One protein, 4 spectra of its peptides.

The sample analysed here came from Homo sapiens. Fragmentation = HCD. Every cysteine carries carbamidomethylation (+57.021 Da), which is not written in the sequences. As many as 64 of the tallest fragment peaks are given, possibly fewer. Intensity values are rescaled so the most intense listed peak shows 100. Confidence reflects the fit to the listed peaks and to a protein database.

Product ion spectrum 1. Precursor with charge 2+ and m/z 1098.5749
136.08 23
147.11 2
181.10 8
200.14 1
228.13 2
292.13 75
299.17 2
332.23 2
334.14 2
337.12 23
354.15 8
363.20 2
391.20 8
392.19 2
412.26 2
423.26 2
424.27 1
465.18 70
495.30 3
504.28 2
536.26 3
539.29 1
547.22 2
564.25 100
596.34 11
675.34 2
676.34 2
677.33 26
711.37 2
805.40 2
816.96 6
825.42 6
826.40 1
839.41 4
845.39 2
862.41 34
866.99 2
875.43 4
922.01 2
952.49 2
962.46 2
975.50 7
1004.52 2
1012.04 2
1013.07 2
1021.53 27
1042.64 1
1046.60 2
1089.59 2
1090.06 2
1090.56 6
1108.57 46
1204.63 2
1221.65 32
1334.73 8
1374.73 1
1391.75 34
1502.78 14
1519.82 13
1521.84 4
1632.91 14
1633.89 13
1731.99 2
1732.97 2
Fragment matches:
m/z 147.11: y1
m/z 332.23: y3
m/z 495.30: y4
m/z 596.34: y5
m/z 711.37: y6
m/z 825.42: y7
m/z 1021.53: y9
m/z 1108.57: y10
m/z 1221.65: y11
m/z 1334.73: y12
m/z 1391.75: y13
m/z 1519.82: y14
m/z 1632.91: y15
m/z 816.96: y15^2+
m/z 1012.04: y18^2+
m/z 337.12: b2
m/z 465.18: b3
m/z 564.25: b4
m/z 677.33: b5
m/z 805.40: b6
m/z 862.41: b7
m/z 975.50: b8
m/z 1090.56: y10-18
m/z 1204.63: y11-17
m/z 1374.73: y13-17
m/z 1502.78: y14-17
m/z 922.01: y17-17^2+
m/z 547.22: b4-17
m/z 845.39: b7-17
m/z 536.26: a4
m/z 1090.06: parent-17^2+
m/z 200.14: QV-28 internal
m/z 228.13: QV internal
m/z 292.13: YQ internal
m/z 299.17: IQG internal
m/z 391.20: YQV internal
m/z 412.26: IQGI internal
m/z 504.28: YQVI internal
m/z 136.08: Imm-Y
Candidate peptides: {"[+42.0106]-MYQVIQGIISPVNDTYGKK": 0.99}

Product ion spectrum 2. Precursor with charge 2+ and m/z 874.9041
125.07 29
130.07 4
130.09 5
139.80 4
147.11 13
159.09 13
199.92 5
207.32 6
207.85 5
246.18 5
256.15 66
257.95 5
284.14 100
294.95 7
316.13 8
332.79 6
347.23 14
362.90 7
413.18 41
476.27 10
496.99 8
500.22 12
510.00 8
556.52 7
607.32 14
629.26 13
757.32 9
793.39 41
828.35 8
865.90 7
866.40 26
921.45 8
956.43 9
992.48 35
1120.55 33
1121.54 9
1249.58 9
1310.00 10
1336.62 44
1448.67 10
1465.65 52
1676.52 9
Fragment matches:
m/z 147.11: y1
m/z 246.18: y2
m/z 347.23: y3
m/z 476.27: y4
m/z 607.32: y5
m/z 793.39: y6
m/z 921.45: y7
m/z 992.48: y8
m/z 1120.55: y9
m/z 1249.58: y10
m/z 1336.62: y11
m/z 1465.65: y12
m/z 284.14: b2
m/z 413.18: b3
m/z 500.22: b4
m/z 629.26: b5
m/z 757.32: b6
m/z 828.35: b7
m/z 130.09: y1-17
m/z 256.15: a2
m/z 865.90: parent-18^2+
m/z 866.40: parent-17^2+
m/z 316.13: WE internal
m/z 159.09: Imm-W
Candidate peptides: {"PWESEQAQWMETVK": 0.99}

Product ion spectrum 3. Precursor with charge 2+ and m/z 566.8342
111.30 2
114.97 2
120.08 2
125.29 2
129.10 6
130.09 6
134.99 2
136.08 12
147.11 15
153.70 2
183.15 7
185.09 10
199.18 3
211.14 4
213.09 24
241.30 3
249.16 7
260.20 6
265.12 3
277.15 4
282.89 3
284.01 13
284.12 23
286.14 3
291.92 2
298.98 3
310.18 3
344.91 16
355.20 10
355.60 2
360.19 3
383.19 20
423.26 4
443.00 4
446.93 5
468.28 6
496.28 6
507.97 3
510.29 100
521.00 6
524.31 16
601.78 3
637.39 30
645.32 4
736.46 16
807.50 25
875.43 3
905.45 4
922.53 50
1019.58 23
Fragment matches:
m/z 147.11: y1
m/z 260.20: y2
m/z 423.26: y3
m/z 524.31: y4
m/z 637.39: y5
m/z 736.46: y6
m/z 807.50: y7
m/z 922.53: y8
m/z 1019.58: y9
m/z 510.29: y9^2+
m/z 211.14: b2
m/z 496.28: b5
m/z 129.10: y1-18
m/z 130.09: y1-17
m/z 183.15: a2
m/z 468.28: a5
m/z 185.09: PD-28 internal
m/z 213.09: PD internal
m/z 249.16: YI-28 internal
m/z 265.12: TY internal
m/z 277.15: YI internal
m/z 284.12: PDA internal
m/z 286.14: DAV internal
m/z 383.19: PDAV internal
m/z 136.08: Imm-Y
Candidate peptides: {"IPDAVITYIK": 0.99}

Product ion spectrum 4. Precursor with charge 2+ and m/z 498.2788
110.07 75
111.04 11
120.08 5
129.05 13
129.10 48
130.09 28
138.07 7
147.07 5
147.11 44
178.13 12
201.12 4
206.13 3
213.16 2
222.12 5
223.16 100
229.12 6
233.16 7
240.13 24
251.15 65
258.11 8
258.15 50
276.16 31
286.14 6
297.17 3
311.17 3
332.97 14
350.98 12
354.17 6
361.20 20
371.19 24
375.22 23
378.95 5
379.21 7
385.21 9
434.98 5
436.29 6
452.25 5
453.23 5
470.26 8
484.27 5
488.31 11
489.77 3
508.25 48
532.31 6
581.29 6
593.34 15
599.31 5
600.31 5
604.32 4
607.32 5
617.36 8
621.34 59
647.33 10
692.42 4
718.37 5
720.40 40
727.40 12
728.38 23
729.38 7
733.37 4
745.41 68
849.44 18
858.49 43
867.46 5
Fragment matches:
m/z 147.11: y1
m/z 276.16: y2
m/z 375.22: y3
m/z 488.31: y4
m/z 745.41: y6
m/z 858.49: y7
m/z 251.15: b2
m/z 379.21: b3
m/z 508.25: b4
m/z 621.34: b5
m/z 311.17: b5^2+
m/z 720.40: b6
m/z 849.44: b7
m/z 129.10: y1-18
m/z 130.09: y1-17
m/z 258.15: y2-18
m/z 727.40: y6-18
m/z 728.38: y6-17
m/z 361.20: b3-18
m/z 223.16: a2
m/z 593.34: a5
m/z 489.77: parent-17^2+
m/z 201.12: VE-28 internal
m/z 213.16: IV internal
m/z 229.12: VE internal
m/z 258.11: QE internal
m/z 371.19: IQE internal
m/z 470.26: QEIV internal
m/z 484.27: IQEI internal
m/z 110.07: Imm-H
Candidate peptides: {"HIQEIVEK": 0.99}

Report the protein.
Nicotinamide/nicotinic acid mononucleotide adenylyltransferase 3 (NMNAT3, Q96T66).

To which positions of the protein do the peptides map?
MYQVIQGIISPVNDTYGKK (38-56), PWESEQAQWMETVK (82-95), HIQEIVEK (152-159), IPDAVITYIK (219-228).

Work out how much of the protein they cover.
20% (51 of 252 residues).